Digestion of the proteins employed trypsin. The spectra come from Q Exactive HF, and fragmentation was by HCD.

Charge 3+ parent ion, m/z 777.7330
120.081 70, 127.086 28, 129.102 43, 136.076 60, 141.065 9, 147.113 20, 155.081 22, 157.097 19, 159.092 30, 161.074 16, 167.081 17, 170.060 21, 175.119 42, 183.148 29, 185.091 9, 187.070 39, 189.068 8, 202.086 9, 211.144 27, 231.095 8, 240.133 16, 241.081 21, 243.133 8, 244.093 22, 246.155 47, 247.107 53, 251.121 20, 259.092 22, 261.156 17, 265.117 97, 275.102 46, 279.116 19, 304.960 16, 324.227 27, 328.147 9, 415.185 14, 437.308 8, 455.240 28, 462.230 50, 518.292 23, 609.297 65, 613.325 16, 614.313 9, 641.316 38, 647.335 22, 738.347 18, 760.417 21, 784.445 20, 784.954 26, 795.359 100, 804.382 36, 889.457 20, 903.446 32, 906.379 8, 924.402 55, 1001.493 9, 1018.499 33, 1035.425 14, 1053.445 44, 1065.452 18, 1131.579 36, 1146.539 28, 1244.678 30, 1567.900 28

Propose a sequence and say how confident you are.
EYGPSTEPLLLLEEIEKENK
ID confidence: 0.99

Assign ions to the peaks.
y1-H2O (129.102) | Y immonium (136.076) | y1 (147.113) | y2 (261.156) | a2 (265.117) | b2-H2O (275.102) | internal-PLL (324.227) | internal-TEP (328.147) | internal-PLLL (437.308) | y4 (518.292) | y5 (647.335) | y6 (760.417) | y13++ (784.445) | y13++ iso1 (784.954) | y7 (889.457) | y8-NH3 (1001.493) | y8 (1018.499) | y9 (1131.579) | y10 (1244.678) | y13 (1567.900)

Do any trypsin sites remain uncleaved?
1 left uncut: after K17.

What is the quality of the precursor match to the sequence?
The calculated m/z equals 777.7371; accordingly, the error equals -5.2 ppm.